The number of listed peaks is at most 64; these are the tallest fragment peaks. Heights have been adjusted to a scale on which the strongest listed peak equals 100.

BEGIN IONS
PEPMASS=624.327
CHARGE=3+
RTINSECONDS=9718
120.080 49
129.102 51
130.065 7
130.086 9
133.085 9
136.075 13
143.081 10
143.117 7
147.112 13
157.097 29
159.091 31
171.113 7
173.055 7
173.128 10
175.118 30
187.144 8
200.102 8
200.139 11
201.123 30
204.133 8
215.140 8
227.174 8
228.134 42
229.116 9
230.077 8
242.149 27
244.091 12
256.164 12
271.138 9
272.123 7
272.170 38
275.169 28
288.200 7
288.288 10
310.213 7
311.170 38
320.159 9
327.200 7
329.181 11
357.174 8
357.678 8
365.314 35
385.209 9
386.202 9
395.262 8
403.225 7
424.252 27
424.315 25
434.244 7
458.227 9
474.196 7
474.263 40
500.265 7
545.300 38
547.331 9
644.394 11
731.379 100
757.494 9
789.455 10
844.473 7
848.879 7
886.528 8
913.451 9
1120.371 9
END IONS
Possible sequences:
1) [+43.0058]-ALTLQDLDNIWAAQAGK | 0.99
Monoisotopic mass: 1869.9585 Da
Share of listed intensity explained: 59%
Bond coverage: 11 of 16
Order taken from the database: A1-L2, L4-D8
Fragment matches:
129.10,y1-H2O
130.09,y1-NH3
143.08,int AA
147.11,y1
159.09,imm. W
187.14,int LT-CO
200.10,int AQ
200.14,a2
201.12,int DL-CO
204.13,y2
215.14,int LT
228.13,b2
229.12,int DL
230.08,int DN
242.15,int LQ
244.09,int QD
271.14,int AAQ
275.17,y3
311.17,b3-H2O
329.18,b3
357.17,int LQD
357.68,y7-NH3 2+
386.20,y4-NH3
403.23,y4
424.25,b4-H2O
474.26,y5
545.30,y6
731.38,y7
844.47,y8
913.45,b8

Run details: The sample was sourced from Homo sapiens. Sample conditions: run type: fraction series; strain: HEK293; material: cells; dose: 1 mg peptide; fraction: 01. Digested with trypsin. Fragmentation type: HCD.